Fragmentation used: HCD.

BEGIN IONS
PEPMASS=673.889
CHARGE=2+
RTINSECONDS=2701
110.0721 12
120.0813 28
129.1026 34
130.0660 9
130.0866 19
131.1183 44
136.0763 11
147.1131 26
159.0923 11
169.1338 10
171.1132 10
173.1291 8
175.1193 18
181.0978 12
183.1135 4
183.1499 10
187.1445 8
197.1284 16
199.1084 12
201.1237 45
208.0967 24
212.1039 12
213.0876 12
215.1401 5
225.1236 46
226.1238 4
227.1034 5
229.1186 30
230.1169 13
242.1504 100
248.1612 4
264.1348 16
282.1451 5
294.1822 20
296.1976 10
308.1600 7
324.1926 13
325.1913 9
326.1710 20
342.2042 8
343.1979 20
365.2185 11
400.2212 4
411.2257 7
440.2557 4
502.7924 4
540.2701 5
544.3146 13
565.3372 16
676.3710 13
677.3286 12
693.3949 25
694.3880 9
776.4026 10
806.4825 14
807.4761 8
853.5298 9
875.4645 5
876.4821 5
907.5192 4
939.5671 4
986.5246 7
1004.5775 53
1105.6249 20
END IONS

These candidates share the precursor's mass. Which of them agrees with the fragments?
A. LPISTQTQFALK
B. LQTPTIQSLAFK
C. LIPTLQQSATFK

B (LQTPTIQSLAFK). Matched ions (b and y): 1 for A, 13 for B and 2 for C.

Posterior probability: 99%
Fragment matches: 147.1131 y1 +K | 294.1822 y2 +F | 365.2185 y3 +A | 565.3372 y5 +SL | 693.3949 y6 +Q | 806.4825 y7 +I | 907.5192 y8 +T | 1004.5775 y9 +P | 502.7924 y9^2+ | 1105.6249 y10 +T | 242.1504 b2 +LQ | 343.1979 b3 +T | 440.2557 b4 +P | 129.1026 y1-H2O | 130.0866 y1-NH3 | 676.3710 y6-NH3 | 544.3146 y10-H2O^2+ | 225.1236 b2-NH3 | 325.1913 b3-H2O | 326.1710 b3-NH3 | 171.1132 internal-TP-CO | 173.1291 internal-SL-CO | 181.0978 internal-TP-H2O | 183.1135 internal-SL-H2O | 187.1445 internal-TI-CO | 197.1284 internal-TI-H2O | 199.1084 internal-TP | 201.1237 internal-SL | 215.1401 internal-TI | 400.2212 internal-QSLA | 120.0813 immonium F